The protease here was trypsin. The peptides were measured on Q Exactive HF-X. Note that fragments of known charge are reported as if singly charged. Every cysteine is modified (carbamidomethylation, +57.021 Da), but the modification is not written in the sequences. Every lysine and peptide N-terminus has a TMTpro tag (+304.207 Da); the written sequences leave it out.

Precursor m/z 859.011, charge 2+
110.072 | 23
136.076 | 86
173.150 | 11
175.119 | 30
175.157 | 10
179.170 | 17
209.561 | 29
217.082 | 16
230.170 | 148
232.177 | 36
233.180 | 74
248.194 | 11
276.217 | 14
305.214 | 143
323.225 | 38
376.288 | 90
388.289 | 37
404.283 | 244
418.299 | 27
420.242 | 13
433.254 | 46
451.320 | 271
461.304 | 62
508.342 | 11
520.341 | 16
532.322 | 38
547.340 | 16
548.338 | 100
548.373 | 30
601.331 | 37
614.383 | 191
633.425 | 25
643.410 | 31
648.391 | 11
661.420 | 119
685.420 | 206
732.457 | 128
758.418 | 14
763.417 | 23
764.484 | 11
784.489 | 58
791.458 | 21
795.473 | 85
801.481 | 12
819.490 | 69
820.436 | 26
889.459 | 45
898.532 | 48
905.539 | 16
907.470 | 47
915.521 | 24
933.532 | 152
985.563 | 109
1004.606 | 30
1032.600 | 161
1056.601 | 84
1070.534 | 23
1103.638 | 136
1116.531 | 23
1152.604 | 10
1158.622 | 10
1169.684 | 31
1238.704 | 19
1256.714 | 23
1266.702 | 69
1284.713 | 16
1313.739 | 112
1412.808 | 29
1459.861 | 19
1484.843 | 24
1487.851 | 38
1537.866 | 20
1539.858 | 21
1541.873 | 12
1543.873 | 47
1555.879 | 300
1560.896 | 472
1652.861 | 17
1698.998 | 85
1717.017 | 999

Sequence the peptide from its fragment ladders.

The precursor m/z of 859.011 at charge 2+ translates to a neutral mass of 1716.007 Da.

y series, reading in from the C-terminus, initial value water plus a proton (19.018):
y1 451.320: +432.302 = K(+304.21)
y2 614.383: +163.063 = Y
y3 685.420: +71.037 = A
y4 784.489: +99.069 = V
y5 898.532: +114.043 = N
y6 985.563: +87.031 = S
y7 1056.601: +71.038 = A
y8 1169.684: +113.083 = L/I
y9 1256.714: +87.030 = S
y10 1313.739: +57.025 = G
Intact peptide (MH+) less the final y ion: 403.28 = V with the terminal +304.21

b ions, from the N-terminus, starting at a proton (1.007):
b1 404.283: +403.276 = V with the terminal +304.21
b2 461.304: +57.021 = G
b3 548.338: +87.034 = S
b4 661.420: +113.082 = L/I
b5 732.457: +71.037 = A
b6 819.490: +87.033 = S
b7 933.532: +114.042 = N
b8 1032.600: +99.068 = V
b9 1103.638: +71.038 = A
b10 1266.702: +163.064 = Y
From the last b ion up to MH+ less water: 432.30 = K(+304.21)

Answer: the peptide is VGSLASNVAYK, with calculated mass 1716.007 Da. Note that the steps do not separate L from I.

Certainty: 99%
Interpreted peaks:
* 1717.017 = precursor
* 451.320 = y1
* 404.283 = b1
* 685.420 = y3
* 614.383 = y2
* 1032.600 = b8
* 933.532 = b7
* 305.214 = cleaved tag
* 1103.638 = b9
* 732.457 = b5
* 661.420 = b4
* 1313.739 = y10
* 985.563 = y6
* 548.338 = b3
* 376.288 = a1
* 136.076 = immonium Y
* 1056.601 = y7
* 819.490 = b6
* 1266.702 = b10
* 461.304 = b2
* 784.489 = y4
* 898.532 = y5
* 643.410 = b4-H2O
* 1169.684 = y8
* 1004.606 = a8
* 633.425 = a4
* 915.521 = b7-H2O
* 1256.714 = y9
* 1238.704 = y9-H2O
* 905.539 = a7
* 520.341 = a3
* 801.481 = b6-H2O